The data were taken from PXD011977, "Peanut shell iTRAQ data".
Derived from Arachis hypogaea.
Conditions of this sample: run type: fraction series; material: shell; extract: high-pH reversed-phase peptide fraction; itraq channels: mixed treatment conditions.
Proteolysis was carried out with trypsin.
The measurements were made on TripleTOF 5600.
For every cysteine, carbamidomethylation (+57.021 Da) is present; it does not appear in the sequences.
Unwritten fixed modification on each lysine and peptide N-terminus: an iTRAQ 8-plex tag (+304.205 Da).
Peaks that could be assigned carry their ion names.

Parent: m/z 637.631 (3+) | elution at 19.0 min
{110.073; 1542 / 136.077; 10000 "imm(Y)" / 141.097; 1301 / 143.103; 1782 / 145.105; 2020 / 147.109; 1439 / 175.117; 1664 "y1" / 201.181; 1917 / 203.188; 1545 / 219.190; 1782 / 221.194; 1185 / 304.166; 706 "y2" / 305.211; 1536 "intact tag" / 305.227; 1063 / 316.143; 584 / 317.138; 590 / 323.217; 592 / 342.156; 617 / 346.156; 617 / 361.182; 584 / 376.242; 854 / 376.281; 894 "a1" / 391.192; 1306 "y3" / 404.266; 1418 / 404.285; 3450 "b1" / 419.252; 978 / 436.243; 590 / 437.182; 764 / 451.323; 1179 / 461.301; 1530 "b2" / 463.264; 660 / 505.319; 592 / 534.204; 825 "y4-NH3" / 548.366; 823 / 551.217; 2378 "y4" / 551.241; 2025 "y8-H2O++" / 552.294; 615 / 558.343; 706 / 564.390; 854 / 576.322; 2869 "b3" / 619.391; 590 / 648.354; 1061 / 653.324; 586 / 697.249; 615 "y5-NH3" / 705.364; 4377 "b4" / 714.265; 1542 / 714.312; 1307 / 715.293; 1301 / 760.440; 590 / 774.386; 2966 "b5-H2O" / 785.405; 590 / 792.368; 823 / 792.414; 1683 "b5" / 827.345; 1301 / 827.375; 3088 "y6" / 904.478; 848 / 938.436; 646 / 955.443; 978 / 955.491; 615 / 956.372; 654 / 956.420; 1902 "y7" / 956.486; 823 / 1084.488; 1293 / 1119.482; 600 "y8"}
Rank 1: VGDESYELYCSER
Probability: 90%
Next best: n/a
Share of listed intensity explained: 50% | Bonds covered: 11 of 12 | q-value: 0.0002